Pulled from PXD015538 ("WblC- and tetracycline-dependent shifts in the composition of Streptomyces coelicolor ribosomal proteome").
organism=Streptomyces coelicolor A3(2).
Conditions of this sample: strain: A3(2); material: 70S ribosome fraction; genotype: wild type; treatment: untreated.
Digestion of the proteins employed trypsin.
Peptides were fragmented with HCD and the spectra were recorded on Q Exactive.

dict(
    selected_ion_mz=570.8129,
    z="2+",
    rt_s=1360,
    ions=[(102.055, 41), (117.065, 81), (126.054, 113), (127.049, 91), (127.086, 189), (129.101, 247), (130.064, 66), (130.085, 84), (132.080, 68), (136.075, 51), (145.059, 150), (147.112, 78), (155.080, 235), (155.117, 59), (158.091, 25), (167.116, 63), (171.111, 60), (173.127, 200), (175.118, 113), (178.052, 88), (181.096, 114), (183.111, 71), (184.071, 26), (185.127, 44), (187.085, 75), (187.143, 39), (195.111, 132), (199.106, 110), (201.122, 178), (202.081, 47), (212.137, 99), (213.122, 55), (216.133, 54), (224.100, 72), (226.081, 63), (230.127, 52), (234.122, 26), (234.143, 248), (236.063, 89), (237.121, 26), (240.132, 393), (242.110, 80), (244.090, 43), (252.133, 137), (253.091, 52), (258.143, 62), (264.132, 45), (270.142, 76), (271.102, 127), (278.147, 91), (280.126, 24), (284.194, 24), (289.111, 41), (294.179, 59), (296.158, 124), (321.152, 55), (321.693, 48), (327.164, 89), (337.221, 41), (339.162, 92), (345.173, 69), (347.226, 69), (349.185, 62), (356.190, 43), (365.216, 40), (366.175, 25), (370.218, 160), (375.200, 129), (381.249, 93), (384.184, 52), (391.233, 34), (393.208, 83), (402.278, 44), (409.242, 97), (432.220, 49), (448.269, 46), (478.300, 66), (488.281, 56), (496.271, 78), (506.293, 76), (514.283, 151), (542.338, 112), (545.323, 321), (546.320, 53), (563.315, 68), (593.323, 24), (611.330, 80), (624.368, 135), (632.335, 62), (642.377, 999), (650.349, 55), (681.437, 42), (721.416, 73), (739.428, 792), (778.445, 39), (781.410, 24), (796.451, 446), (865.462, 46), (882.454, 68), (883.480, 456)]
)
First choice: GSLSGPPPTISK (confident)
Modifications: none; Theoretical neutral mass: 1139.6186 Da; Error: -6.5 ppm; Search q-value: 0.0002; Protein match: DNA-binding protein HU 2 (hup2, P0A3H7)
What each peak is: 147.112 (y(1)); 234.143 (y(2)); 347.226 (y(3)); 448.269 (y(4)); 545.323 (y(5)); 642.377 (y(6)); 321.693 (y(6) 2+); 739.428 (y(7)); 370.218 (y(7) 2+); 796.451 (y(8)); 883.480 (y(9)); 145.059 (b(2)); 258.143 (b(3)); 345.173 (b(4)); 129.101 (y(1)-H2O); 130.085 (y(1)-NH3); 216.133 (y(2)-H2O); 624.368 (y(6)-H2O); 721.416 (y(7)-H2O); 778.445 (y(8)-H2O); 865.462 (y(9)-H2O); 127.049 (b(2)-H2O); 240.132 (b(3)-H2O); 327.164 (b(4)-H2O); 384.184 (b(5)-H2O); 117.065 (a(2)); 127.086 (int. GP-CO); 155.080 (int. GP); 167.116 (int. PP-CO); 171.111 (int. PT-CO); 173.127 (int. SL-CO); 181.096 (int. PT-H2O); 183.111 (int. SL-H2O); 195.111 (int. PP); 199.106 (int. PT); 201.122 (int. SL); 224.100 (int. SGP-H2O); 242.110 (int. SGP); 252.133 (int. GPP); 278.147 (int. PPT-H2O); 296.158 (int. PPT); 339.162 (int. SGPP); 349.185 (int. GPPP); 393.208 (int. PPPT); 409.242 (int. PPTI); 496.271 (int. PPTIS); 506.293 (int. PPPTI); 593.323 (int. PPPTIS)